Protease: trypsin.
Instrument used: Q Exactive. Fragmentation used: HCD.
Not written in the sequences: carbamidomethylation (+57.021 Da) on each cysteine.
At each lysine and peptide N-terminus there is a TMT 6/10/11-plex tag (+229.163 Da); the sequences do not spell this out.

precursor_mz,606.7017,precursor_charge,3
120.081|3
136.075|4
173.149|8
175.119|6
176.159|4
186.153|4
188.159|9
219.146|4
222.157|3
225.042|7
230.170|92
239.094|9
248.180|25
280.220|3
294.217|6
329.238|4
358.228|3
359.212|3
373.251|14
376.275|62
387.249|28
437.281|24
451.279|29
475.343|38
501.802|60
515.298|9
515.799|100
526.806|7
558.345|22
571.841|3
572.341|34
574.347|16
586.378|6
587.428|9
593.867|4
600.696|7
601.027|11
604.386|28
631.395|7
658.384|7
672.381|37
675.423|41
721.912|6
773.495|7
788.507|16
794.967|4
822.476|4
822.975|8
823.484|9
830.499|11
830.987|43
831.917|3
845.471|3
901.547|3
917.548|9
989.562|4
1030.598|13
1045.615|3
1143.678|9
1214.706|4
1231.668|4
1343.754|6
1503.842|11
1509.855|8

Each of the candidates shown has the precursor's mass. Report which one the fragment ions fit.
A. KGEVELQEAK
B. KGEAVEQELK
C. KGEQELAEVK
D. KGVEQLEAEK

Option C: KGEQELAEVK.

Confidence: firm, 99%
Peak identities: 230.170 -> whole tag, 294.217 -> b1++, 376.275 -> y1+, 387.249 -> b3++, 451.279 -> b4++, 475.343 -> y2+, 515.799 -> b5++, 572.341 -> b6++, 586.378 -> y3-H2O+, 587.428 -> b1+, 600.696 -> precursor-H2O+++, 601.027 -> precursor-NH3+++, 604.386 -> y3+, 672.381 -> b8++, 675.423 -> y4+, 721.912 -> b9++, 773.495 -> b3+, 788.507 -> y5+, 901.547 -> b4+, 917.548 -> y6+, 1030.598 -> b5+, 1045.615 -> y7+, 1143.678 -> b6+, 1214.706 -> b7+, 1231.668 -> y9+, 1343.754 -> b8+